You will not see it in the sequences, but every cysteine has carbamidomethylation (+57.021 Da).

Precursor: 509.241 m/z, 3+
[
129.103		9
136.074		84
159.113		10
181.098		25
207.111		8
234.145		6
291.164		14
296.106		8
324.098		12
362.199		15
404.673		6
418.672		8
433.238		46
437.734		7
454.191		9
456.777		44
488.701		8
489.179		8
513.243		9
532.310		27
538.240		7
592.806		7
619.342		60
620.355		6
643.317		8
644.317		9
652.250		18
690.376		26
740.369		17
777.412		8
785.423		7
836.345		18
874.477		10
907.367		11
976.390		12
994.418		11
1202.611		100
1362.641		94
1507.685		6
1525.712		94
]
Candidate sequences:
1) YCGRDPSASVAAGSK - firm, 99%
Formula: C62H100N20O23S
Theoretical neutral mass: 1524.6991 Da
Intensity explained: 82%
Order not shown by the fragments: G3-D5, S14-K15
Identified fragments: {"129.103": "y1-H2O", "136.074": "Y immonium", "234.145": "y2", "291.164": "y3", "296.106": "a2", "324.098": "b2", "362.199": "y4", "418.672": "b7²⁺", "433.238": "y5", "437.734": "y10²⁺", "454.191": "b8²⁺", "488.701": "b9-H2O²⁺", "532.310": "y6", "538.240": "b10-H2O²⁺", "592.806": "y13-H2O²⁺", "619.342": "y7", "652.250": "b5", "690.376": "y8", "777.412": "y9", "836.345": "b7", "874.477": "y10", "907.367": "b8", "976.390": "b9-H2O", "994.418": "b9", "1202.611": "y13", "1362.641": "y14", "1525.712": "precursor"}

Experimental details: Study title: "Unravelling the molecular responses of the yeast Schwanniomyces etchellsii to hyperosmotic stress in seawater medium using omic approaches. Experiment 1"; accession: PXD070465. Sample conditions: organism: Schwanniomyces etchellsii; strain: CECT 11406; material: yeast cells. Digest: trypsin. The instrument was TripleTOF 6600+.